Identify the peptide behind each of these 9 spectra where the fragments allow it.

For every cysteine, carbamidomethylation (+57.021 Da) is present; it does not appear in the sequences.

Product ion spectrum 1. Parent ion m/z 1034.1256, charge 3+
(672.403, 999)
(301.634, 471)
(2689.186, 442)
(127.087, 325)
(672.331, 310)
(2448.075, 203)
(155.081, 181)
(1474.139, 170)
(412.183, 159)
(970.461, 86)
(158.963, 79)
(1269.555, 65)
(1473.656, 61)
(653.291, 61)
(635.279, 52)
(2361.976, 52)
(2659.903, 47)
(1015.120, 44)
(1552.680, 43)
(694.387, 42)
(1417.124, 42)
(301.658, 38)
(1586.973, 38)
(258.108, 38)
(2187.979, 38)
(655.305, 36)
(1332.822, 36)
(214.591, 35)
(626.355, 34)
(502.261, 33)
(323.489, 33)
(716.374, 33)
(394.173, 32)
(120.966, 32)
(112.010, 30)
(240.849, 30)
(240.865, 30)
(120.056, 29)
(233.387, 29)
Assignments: {"y5": 502.261, "y7 +P[+15.9949]G": 672.331, "y10 +P[+15.9949]GQ": 970.461, "y13 +P[+15.9949]GE": 1269.555, "y16 +PGE": 1552.680, "y25": 2448.075, "y28 +PGS": 2689.186, "y30^2+ +GS": 1417.124, "y31^2+ +P[+15.9949]": 1473.656, "y32^3+ +P": 1015.120, "b2 +GP": 155.081, "b5 +P[+15.9949]GS": 412.183, "b8 +PGS": 653.291, "y7-NH3": 655.305, "b5-H2O": 394.173, "a2": 127.087, "internal P[+15.9949]GS": 258.108}
Top hit: GPP[+15.9949]GSPGSP[+15.9949]GAQGFQGHPGEP[+15.9949]GEP[+15.9949]GQP[+15.9949]GP[+15.9949]AGNK
Est. probability: 0.30
Other candidates: GPP[+15.9949]GSPGSP[+15.9949]GAQGFQGHP[+15.9949]GEPGEP[+15.9949]GQP[+15.9949]GP[+15.9949]AGNK - 0.05; another sequence or form - 0.65
Same sequence; the site is what is uncertain.

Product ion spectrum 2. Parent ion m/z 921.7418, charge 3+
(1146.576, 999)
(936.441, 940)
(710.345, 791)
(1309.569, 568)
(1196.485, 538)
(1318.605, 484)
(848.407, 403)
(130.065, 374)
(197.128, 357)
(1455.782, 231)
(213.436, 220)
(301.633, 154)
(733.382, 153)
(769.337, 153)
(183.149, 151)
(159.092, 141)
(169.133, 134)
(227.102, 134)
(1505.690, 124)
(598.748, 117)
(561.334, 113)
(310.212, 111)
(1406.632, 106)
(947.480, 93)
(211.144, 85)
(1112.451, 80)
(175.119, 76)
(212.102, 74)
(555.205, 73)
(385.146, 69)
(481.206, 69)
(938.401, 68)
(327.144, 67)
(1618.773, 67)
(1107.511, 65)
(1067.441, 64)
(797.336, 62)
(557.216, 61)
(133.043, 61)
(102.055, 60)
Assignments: {"y1 +R": 175.119, "y5": 561.334, "y7 +GD": 733.382, "y8 +N[+0.9840]": 848.407, "y9 +V": 947.480, "y10 +C": 1107.511, "y12 +PN": 1318.605, "b2 +EP": 227.102, "a1": 102.055, "imm C(cam)": 133.043, "imm W": 159.092}
Top hit: EPIDGGWGCWTVSPNCVN[+0.9840]GDLTATR
Est. probability: 0.90
Formula: C117H175N33O41S2 | Monoisotopic mass: 2762.2065 Da | Precursor mass error: -1.0 ppm | Bond coverage: 8 of 24 | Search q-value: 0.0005

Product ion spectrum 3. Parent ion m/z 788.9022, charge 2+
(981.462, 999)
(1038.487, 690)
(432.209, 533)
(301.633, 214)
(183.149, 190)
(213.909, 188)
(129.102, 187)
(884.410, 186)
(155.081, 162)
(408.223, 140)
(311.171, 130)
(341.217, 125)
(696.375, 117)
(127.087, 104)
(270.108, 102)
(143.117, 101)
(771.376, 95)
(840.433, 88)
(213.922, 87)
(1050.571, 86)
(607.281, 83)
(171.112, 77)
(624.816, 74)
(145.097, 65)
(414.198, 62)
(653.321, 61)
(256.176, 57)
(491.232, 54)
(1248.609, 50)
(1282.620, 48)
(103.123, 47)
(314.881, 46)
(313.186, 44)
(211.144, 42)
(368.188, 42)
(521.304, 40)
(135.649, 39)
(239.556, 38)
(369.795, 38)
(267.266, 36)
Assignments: {"y4": 432.209, "y9": 771.376, "y10 +P[+15.9949]": 884.410, "y11 +P": 981.462, "y11^2+": 491.232, "y12 +G": 1038.487, "y14 +PI": 1248.609, "y14^2+": 624.816, "y15^2+ +G": 653.321, "b2 +GL": 171.112, "y1-H2O": 129.102, "y4-H2O": 414.198, "b4-H2O": 311.171, "b5-H2O": 408.223, "b6-H2O": 521.304, "a2": 143.117, "internal GP-CO": 127.087, "internal GP": 155.081, "internal PI-CO": 183.149, "internal PI": 211.144}
Top hit: GLTGPIGPP[+15.9949]GPGGAP[+15.9949]GDK
Est. probability: 0.30
Other candidates: GLTGPIGPPGP[+15.9949]GGAP[+15.9949]GDK - 0.10; another sequence or form - 0.60
Same sequence; the site is what is uncertain.

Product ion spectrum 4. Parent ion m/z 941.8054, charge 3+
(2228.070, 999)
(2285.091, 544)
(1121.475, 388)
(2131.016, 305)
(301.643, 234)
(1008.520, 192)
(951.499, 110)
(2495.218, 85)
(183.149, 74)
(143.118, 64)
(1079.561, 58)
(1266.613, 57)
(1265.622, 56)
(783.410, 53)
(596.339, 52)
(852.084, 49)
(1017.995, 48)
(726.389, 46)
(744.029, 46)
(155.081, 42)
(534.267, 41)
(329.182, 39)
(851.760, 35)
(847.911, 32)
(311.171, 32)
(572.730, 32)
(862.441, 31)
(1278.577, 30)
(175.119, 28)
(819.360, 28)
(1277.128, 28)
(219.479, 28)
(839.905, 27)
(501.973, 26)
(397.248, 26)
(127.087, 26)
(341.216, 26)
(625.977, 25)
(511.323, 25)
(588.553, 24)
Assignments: {"y1 +R": 175.119, "y8": 726.389, "y9 +G": 783.410, "y11 +PA": 951.499, "y12 +G": 1008.520, "y13 +A": 1079.561, "y15 +GE": 1265.622, "y19^2+": 839.905, "y25": 2131.016, "y26 +P": 2228.070, "y27 +G": 2285.091, "y29 +PI": 2495.218, "b4": 329.182, "b7 +PIG": 596.339, "b4-H2O": 311.171, "a2": 143.118, "internal GP-CO": 127.087, "internal GP": 155.081}
Top hit: GLTGPIGPPGP[+15.9949]GGAP[+15.9949]GDKGEAGPAGPAGPTGAR
Est. probability: 0.20
Other candidates: GLTGPIGPP[+15.9949]GPGGAP[+15.9949]GDKGEAGPAGPAGPTGAR - 0.15; another sequence or form - 0.65
Same sequence; the site is what is uncertain.

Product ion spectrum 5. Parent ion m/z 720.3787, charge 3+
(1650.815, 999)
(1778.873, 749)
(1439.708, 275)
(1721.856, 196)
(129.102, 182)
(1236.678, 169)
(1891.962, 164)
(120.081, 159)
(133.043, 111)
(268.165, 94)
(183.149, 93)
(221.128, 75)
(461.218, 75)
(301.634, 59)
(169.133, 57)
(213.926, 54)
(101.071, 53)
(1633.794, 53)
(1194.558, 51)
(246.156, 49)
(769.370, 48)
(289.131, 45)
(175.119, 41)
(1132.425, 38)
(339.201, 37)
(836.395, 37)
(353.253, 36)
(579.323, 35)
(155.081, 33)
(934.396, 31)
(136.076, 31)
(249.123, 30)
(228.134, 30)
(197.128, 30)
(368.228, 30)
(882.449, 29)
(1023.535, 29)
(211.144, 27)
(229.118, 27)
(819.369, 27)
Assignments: {"y1 +R": 175.119, "y12": 1236.678, "y16": 1650.815, "y17 +A": 1721.856, "y18 +G": 1778.873, "y19 +L": 1891.962, "b3 +LGP": 268.165, "y16-NH3": 1633.794, "internal GP": 155.081, "internal PL-CO": 183.149, "internal PL": 211.144, "internal PLGA": 339.201, "imm Q": 101.071}
Top hit: LGPLGAP[+15.9949]GEDGRP[+15.9949]GQP[+15.9949]GPIGIR
Est. probability: 0.30
Other candidates: another sequence or form - 0.70

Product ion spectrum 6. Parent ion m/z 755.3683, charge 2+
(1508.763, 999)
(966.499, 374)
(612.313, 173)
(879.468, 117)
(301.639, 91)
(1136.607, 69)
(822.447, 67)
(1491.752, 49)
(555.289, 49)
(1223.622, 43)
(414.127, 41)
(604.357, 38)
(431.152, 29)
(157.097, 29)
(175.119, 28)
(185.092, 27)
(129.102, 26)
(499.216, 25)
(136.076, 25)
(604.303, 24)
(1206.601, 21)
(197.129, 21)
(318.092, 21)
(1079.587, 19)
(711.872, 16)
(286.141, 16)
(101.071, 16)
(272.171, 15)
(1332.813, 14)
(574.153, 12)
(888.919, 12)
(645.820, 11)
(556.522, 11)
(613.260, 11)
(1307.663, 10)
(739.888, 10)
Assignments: {"y1 +R": 175.119, "y2 +P": 272.171, "y5 +P[+15.9949]P[+15.9949]G": 555.289, "y6 +G": 612.313, "y8 +PI": 822.447, "y9 +G": 879.468, "y10 +S": 966.499, "y11 +I": 1079.587, "y12 +G": 1136.607, "b5": 431.152, "b5-NH3": 414.127, "b7-H2O": 613.260}
Top hit: DGSNGISGPIGP[+15.9949]P[+15.9949]GPR
Est. probability: 0.70
Other candidates: another sequence or form - 0.30

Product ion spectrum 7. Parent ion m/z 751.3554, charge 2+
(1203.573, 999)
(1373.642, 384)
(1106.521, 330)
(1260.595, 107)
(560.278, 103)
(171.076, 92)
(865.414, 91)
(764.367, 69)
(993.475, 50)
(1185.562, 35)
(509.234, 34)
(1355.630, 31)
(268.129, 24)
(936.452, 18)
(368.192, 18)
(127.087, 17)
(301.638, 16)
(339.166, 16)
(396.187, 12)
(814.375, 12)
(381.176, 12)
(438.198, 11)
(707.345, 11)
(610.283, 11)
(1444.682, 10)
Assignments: {"y6": 560.278, "y7 +F": 707.345, "y8 +G": 764.367, "y9 +T": 865.414, "y10 +A": 936.452, "y11 +G": 993.475, "y12 +P[+15.9949]": 1106.521, "y13 +P": 1203.573, "y14 +G": 1260.595, "y15 +P[+15.9949]": 1373.642, "y16 +A": 1444.682, "b5": 396.187, "b6 +P[+15.9949]": 509.234, "y13-H2O": 1185.562, "y15-H2O": 1355.630, "a5": 368.192, "internal P[+15.9949]G": 171.076, "internal P[+15.9949]GP": 268.129, "internal AP[+15.9949]GP": 339.166, "internal P[+15.9949]GPP[+15.9949]": 381.176, "internal P[+15.9949]GPP[+15.9949]G": 438.198}
Top hit: GAP[+15.9949]GPP[+15.9949]GATGFP[+15.9949]GASGR
Est. probability: 0.75
Other candidates: another sequence or form - 0.25

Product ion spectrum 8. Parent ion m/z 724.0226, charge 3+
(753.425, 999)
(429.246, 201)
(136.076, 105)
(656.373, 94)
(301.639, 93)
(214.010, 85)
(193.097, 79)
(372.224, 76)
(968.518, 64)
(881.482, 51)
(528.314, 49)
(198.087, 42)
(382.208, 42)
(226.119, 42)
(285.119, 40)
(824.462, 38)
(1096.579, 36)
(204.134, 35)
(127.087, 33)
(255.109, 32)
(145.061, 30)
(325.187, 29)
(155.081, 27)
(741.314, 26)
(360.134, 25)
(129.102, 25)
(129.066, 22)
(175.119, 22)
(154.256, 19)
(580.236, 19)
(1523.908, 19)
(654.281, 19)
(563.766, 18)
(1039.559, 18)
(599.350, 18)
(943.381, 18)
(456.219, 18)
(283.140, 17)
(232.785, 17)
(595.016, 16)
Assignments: {"y2 +GK": 204.134, "y4 +PA": 372.224, "y5 +G": 429.246, "y6 +V": 528.314, "y7 +A": 599.350, "y8 +G": 656.373, "y9 +P": 753.425, "y10 +A": 824.462, "y11 +G": 881.482, "y12 +S": 968.518, "y13 +A": 1039.559, "y14 +G": 1096.579, "y1-H2O": 129.102, "a2": 193.097, "internal GP-CO": 127.087, "internal AG": 129.066, "internal SG": 145.061, "internal GP": 155.081, "internal GPA": 226.119, "internal GPAG": 283.140, "internal P[+15.9949]GN": 285.119, "internal PGAV": 325.187, "internal PGAVG": 382.208, "imm Y": 136.076}
Top hit: GYP[+15.9949]GNSGPAGSLGASGAPGAVGPAGK
Est. probability: 0.30
Other candidates: another sequence or form - 0.70

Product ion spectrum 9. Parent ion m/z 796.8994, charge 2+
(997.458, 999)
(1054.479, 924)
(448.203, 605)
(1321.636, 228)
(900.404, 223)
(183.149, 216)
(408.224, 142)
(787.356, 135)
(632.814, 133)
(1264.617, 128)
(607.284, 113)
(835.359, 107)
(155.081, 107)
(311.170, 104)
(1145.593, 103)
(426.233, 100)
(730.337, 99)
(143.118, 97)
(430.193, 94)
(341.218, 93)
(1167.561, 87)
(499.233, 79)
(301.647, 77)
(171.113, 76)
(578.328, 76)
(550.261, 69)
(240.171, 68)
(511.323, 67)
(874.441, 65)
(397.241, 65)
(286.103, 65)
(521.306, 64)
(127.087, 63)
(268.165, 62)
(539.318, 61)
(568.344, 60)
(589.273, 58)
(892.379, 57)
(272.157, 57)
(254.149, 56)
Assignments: {"y8": 730.337, "y9 +G": 787.356, "y10 +P[+15.9949]": 900.404, "y11 +P": 997.458, "y11^2+": 499.233, "y12 +G": 1054.479, "y13 +I": 1167.561, "y14 +P": 1264.617, "y14^2+": 632.814, "y15 +G": 1321.636, "b2 +GL": 171.113, "b3 +T": 272.157, "b5 +GP": 426.233, "b6 +I": 539.318, "b3-H2O": 254.149, "b4-H2O": 311.170, "b5-H2O": 408.224, "b6-H2O": 521.306, "b7-H2O": 578.328, "a2": 143.118, "a6": 511.323, "internal GP-CO": 127.087, "internal GP": 155.081, "internal GPI": 268.165, "internal P[+15.9949]GD": 286.103}
Top hit: GLTGPIGPP[+15.9949]GP[+15.9949]GGAP[+15.9949]GDK
Est. probability: 0.30
Other candidates: another sequence or form - 0.70

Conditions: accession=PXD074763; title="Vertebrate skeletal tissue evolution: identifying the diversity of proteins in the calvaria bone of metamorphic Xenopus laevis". Species: Xenopus laevis. Digestion enzyme: trypsin. The experiment used Q Exactive HF-X as its mass spectrometer. Multiply charged fragments may be listed at their singly charged m/z, since the data were charge-deconvoluted.